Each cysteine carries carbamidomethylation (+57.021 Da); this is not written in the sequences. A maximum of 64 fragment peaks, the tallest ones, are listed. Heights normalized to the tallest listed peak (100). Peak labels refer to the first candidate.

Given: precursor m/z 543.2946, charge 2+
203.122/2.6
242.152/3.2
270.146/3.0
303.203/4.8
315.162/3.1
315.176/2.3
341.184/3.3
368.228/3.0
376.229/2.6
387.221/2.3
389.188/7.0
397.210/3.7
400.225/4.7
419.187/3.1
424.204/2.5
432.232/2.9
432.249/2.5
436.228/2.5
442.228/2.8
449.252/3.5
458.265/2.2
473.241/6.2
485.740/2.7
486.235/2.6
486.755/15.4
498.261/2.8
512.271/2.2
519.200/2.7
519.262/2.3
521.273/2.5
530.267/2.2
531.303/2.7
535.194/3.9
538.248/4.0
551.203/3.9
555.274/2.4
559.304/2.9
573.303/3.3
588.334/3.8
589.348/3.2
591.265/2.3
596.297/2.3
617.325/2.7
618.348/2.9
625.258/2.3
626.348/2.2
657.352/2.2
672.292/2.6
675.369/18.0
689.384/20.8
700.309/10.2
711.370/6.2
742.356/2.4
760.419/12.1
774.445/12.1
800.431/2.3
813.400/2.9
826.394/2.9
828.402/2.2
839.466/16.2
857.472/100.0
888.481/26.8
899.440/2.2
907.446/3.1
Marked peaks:
  857.472 y9
  689.384 y7
  839.466 y9-H2O
  486.755 y10^2
  760.419 y8
  303.203 y3
  588.334 y6
  397.210 b4
  270.146 int PAT
  498.261 b5
  531.303 y5
  432.249 y4
  555.274 b6
Candidate peptides:
1. IDPATGVEVGK (99%)
Formula: C47H80N12O17 | Calculated monoisotopic mass: 1084.5764 Da | Explained intensity: 48% | Neutral mass: 1084.575 Da | Stretches of unproven order: V9-K11

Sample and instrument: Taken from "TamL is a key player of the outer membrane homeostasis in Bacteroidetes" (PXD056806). The sample was taken from Flavobacterium johnsoniae. Proteins were proteolysed with trypsin. MS used: timsTOF Pro.